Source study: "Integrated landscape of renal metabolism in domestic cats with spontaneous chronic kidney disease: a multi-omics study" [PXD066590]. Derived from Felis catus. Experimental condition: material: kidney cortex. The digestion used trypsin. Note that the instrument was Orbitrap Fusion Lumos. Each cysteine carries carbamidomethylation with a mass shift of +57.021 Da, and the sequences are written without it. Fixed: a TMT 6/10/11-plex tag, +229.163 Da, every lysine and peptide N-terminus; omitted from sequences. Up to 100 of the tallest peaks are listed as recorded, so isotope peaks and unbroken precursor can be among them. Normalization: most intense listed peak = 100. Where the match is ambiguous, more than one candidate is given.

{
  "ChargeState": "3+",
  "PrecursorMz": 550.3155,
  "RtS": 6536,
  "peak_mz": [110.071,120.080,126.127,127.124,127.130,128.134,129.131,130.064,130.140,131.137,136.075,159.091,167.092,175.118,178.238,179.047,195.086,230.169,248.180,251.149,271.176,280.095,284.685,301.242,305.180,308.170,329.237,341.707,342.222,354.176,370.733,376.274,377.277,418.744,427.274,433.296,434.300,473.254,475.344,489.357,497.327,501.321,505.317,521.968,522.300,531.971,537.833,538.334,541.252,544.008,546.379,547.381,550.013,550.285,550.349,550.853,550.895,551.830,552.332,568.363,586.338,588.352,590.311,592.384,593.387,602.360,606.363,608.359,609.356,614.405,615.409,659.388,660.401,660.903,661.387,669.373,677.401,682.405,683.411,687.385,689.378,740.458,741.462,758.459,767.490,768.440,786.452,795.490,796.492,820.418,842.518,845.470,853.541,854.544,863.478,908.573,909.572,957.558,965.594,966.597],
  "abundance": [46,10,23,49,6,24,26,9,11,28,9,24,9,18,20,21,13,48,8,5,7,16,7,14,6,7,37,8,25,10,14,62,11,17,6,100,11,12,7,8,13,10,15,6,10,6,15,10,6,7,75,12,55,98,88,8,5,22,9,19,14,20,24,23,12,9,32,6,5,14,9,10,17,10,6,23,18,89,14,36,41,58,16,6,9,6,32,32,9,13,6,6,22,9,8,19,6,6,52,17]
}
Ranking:
1. NEITVWATEK [99%]
Modifications: only the fixed ones; Chemical formula: C69[13C]8H123N15[15N]2O22; Error: +0.5 ppm; Bond coverage: 8 of 9; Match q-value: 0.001; Species: Felis catus; Observed mass: 1647.925 Da; Stretches of unproven order: N1-E2
What each peak is: y1 376.27 | y2 505.32 | y3 606.36 | y4 677.40 | y5 863.48 | b2 473.25 | b3 586.34 | b4 687.39 | b5 786.45 | y3-H2O 588.35 | y4-H2O 659.39 | y5-H2O 845.47 | b4-H2O 669.37 | b5-H2O 768.44 | a5 758.46 | W immonium 159.09 | whole tag 230.17 | reporter 126.13 | reporter 127.12 | reporter 127.13 | reporter 128.13 | reporter 129.13 | reporter 130.14 | reporter 131.14 | y1 isotope 377.28